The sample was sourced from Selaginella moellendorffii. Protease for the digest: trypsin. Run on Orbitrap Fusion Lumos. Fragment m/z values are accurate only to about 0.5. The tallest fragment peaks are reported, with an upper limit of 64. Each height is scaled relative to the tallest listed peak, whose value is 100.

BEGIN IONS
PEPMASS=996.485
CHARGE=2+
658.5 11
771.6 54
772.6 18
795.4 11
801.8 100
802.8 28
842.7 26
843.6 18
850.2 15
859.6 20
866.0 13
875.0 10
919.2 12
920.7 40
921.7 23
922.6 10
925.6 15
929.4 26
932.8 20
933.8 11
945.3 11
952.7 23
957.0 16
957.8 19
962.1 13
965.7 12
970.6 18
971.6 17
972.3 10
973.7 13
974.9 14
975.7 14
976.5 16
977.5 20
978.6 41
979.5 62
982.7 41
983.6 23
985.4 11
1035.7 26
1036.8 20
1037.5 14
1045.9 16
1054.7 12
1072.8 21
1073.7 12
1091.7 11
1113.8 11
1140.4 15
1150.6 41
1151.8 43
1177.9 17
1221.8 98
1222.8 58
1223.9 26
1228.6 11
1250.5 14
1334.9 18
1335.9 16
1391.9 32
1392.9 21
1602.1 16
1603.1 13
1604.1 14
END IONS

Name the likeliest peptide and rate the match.
GAFDPLGLADDPDTFAELK
Posterior probability: 99%

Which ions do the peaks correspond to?
* 658.5 = b_7
* 771.6 = b_8
* 772.6 = b_8 iso1
* 801.8 = y_15(2+)
* 842.7 = b_9
* 843.6 = b_9 iso1
* 920.7 = y_8
* 921.7 = y_8 iso1
* 932.8 = y_17(2+)
* 957.8 = b_10
* 1035.7 = y_9
* 1036.8 = y_9 iso1
* 1054.7 = b_11-H2O
* 1072.8 = b_11
* 1073.7 = b_11 iso1
* 1150.6 = y_10
* 1151.8 = b_12-H2O
* 1221.8 = y_11
* 1222.8 = y_11 iso1
* 1334.9 = y_12
* 1335.9 = y_12 iso1
* 1391.9 = y_13
* 1392.9 = y_13 iso1
* 1602.1 = y_15
* 1603.1 = y_15 iso1